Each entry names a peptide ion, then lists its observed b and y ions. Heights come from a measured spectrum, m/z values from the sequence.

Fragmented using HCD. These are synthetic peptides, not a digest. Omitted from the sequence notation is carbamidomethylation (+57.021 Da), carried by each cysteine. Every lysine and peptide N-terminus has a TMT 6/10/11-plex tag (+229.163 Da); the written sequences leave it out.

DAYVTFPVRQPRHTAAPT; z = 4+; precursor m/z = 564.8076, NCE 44
(120.066, 4) y1
(217.118, 98) y2
(288.155, 4) y3
(345.197, 48) b1
(416.234, 58) b2
(553.977, 13) b12³⁺
(579.298, 100) b3
(599.663, 7) b13³⁺
(633.346, 27) b14³⁺
(639.856, 8) b9²⁺
(657.025, 20) b15³⁺
(665.871, 7) y12²⁺
(678.366, 44) b4
(703.885, 7) b10²⁺
(739.405, 6) y13²⁺
(752.411, 7) b11²⁺
(779.414, 33) b5
(830.462, 6) b12²⁺
(926.482, 10) b6

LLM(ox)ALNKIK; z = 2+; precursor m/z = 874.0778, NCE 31
(343.254, 73) b1
(376.276, 100) y1
(456.338, 66) b2
(480.834, 7) y4²⁺
(489.360, 37) y2
(537.376, 7) y5²⁺
(572.895, 11) y6²⁺
(603.374, 22) b3
(629.901, 18) b7²⁺
(646.412, 11) y7²⁺
(674.411, 20) b4
(686.444, 40) b8²⁺
(702.954, 29) y8²⁺
(787.495, 23) b5
(846.618, 20) y3
(901.538, 9) b6
(960.661, 54) y4
(1073.745, 33) y5
(1144.782, 46) y6
(1258.796, 22) b7
(1291.817, 25) y7
(1371.880, 34) b8
(1404.901, 31) y8

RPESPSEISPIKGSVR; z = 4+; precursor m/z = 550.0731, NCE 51
(175.119, 97) y1
(193.639, 12) b1²⁺
(242.166, 5) b2²⁺
(274.187, 11) y2
(306.687, 49) b3²⁺
(350.203, 20) b4²⁺
(361.219, 7) y3
(386.271, 41) b1
(388.253, 10) y5²⁺
(398.729, 9) b5²⁺
(418.241, 34) y4
(442.245, 39) b6²⁺
(444.795, 6) y6²⁺
(483.324, 4) b2
(506.767, 100) b7²⁺
(529.309, 2) y13³⁺
(536.837, 17) y8²⁺
(563.309, 9) b8²⁺
(593.379, 3) y9²⁺
(606.825, 8) b9²⁺
(612.367, 15) b3
(657.901, 2) y10²⁺
(699.399, 6) b4
(701.417, 4) y11²⁺
(749.943, 1) y12²⁺
(775.499, 4) y5
(793.459, 2) y13²⁺
(796.451, 2) b5
(883.484, 9) b6
(888.583, 3) y6
(1012.526, 19) b7
(1072.668, 6) y8
(1125.610, 1) b8
(1212.642, 1) b9
(1401.826, 1) y11